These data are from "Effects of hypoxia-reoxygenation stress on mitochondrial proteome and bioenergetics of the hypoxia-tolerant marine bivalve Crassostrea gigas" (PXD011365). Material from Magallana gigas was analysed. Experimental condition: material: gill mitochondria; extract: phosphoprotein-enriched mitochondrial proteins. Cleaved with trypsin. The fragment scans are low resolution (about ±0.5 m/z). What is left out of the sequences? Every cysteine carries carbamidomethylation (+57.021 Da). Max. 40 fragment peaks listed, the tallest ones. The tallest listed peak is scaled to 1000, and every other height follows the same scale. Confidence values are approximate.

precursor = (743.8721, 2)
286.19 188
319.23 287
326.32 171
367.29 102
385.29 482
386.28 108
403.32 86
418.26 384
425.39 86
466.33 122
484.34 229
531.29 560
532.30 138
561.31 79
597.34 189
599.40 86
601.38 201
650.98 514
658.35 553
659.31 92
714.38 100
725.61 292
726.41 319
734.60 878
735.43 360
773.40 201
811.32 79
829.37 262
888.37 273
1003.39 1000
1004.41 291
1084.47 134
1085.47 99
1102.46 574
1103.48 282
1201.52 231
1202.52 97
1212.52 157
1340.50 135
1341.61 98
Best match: SVVVVDDDPSAQQK
Confidence: 0.99
Modified residues: none
Calculated monoisotopic mass: 1485.7311 Da
Mass error: -1.0 ppm
Intensity explained: 73%
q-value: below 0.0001
Organism: Magallana gigas
Observed mass: 1485.730 Da
Order not fixed by the main ion series: S1-V2, S10-A11
Fragment ions:
  286.19 b3
  367.29 b4-H2O
  385.29 b4
  386.28 b4 isotope
  403.32 y3
  466.33 b5-H2O
  484.34 b5
  561.31 y5
  599.40 b6
  601.38 y11(2+)
  650.98 y12(2+)
  658.35 y6
  659.31 y6 isotope
  714.38 b7
  734.60 p-H2O(2+)
  773.40 y7
  811.32 b8-H2O
  829.37 b8
  888.37 y8
  1003.39 y9
  1004.41 y9 isotope
  1084.47 b11
  1102.46 y10
  1103.48 y10 isotope
  1201.52 y11
  1202.52 y11 isotope
  1212.52 b12
  1340.50 b13
  1341.61 b13 isotope